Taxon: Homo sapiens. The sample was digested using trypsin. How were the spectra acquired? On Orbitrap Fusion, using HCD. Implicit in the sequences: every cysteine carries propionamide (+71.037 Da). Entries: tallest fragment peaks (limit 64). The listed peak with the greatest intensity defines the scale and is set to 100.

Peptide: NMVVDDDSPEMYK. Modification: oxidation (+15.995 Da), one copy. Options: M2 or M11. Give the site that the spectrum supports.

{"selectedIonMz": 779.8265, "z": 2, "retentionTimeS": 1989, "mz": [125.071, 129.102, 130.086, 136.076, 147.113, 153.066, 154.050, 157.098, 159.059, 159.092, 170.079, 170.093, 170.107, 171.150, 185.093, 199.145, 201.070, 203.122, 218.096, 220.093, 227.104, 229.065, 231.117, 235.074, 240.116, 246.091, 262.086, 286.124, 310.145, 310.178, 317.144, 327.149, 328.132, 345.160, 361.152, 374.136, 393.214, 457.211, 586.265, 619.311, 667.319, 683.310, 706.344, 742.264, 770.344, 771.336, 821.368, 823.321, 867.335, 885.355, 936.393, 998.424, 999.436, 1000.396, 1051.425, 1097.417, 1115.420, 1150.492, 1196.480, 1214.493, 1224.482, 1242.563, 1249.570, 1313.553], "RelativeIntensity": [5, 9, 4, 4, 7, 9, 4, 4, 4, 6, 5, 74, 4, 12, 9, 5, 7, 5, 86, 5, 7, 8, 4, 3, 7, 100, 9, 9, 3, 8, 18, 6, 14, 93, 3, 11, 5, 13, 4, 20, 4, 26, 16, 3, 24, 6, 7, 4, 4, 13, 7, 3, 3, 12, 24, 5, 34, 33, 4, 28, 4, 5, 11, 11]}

When tested against b2 at 246.091, b3 at 345.160 and y9 at 1115.420, the placement at M11 holds and the placement at M2 does not. The site is M11, that is, NMVVDDDSPEM[+15.9949]YK.

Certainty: 99%
Explained peaks:
m/z 129.10: y1-H2O
m/z 130.09: y1-NH3
m/z 136.08: immonium Y
m/z 147.11: y1
m/z 157.10: internal SP-CO
m/z 171.15: internal VV-CO
m/z 185.09: internal SP
m/z 199.15: internal VV
m/z 203.12: internal MV-CO
m/z 218.10: a2
m/z 227.10: internal PE
m/z 229.07: b2-NH3
m/z 231.12: internal MV
m/z 246.09: b2
m/z 310.18: y2
m/z 327.15: b3-H2O
m/z 328.13: b3-NH3
m/z 345.16: b3
m/z 374.14: internal PEM[+15.9949]
m/z 393.21: y3-CH4SO
m/z 457.21: y3
m/z 586.27: y4
m/z 619.31: y5-CH4SO
m/z 683.31: y5
m/z 706.34: y6-CH4SO
m/z 770.34: y6
m/z 821.37: y7-CH4SO
m/z 885.36: y7
m/z 936.39: y8-CH4SO
m/z 1000.40: y8
m/z 1051.43: y9-CH4SO
m/z 1097.42: y9-H2O
m/z 1115.42: y9
m/z 1150.49: y10-CH4SO
m/z 1196.48: y10-H2O
m/z 1214.49: y10
m/z 1313.55: y11